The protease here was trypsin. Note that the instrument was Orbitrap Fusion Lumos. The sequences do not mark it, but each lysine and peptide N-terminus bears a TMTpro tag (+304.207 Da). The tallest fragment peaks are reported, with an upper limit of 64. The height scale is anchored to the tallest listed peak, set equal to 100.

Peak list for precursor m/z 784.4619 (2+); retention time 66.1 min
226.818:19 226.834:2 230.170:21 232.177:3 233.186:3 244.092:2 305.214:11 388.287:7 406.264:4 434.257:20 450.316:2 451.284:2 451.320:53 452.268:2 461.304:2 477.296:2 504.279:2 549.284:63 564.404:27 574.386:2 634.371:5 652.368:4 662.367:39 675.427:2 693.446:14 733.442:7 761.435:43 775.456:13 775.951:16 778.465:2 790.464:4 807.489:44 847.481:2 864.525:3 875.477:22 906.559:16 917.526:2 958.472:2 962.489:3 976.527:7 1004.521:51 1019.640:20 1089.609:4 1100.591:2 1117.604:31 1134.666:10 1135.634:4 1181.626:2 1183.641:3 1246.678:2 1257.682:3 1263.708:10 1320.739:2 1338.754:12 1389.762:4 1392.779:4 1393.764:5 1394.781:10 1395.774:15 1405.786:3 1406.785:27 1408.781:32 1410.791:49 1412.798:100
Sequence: EDLVNEIK - high, 99%
Chemical formula: C57[13C]14H120N12[15N]4O22
Calculated monoisotopic mass: 1566.9114 Da
Precursor error: -1.4 ppm
Bonds covered: 7 of 7
Neutral mass: 1566.909 Da
Fragment annotation:
* 244.092 = int(NE)
* 305.214 = intact tag
* 406.264 = a1
* 434.257 = b1
* 451.320 = y1
* 549.284 = b2
* 564.404 = y2
* 634.371 = a3
* 662.367 = b3
* 693.446 = y3
* 733.442 = a4
* 761.435 = b4
* 775.456 = p-H2O++
* 775.951 = p-NH3++
* 790.464 = y4-NH3
* 807.489 = y4
* 847.481 = a5
* 875.477 = b5
* 906.559 = y5
* 976.527 = a6
* 1004.521 = b6
* 1019.640 = y6
* 1089.609 = a7
* 1117.604 = b7
* 1134.666 = y7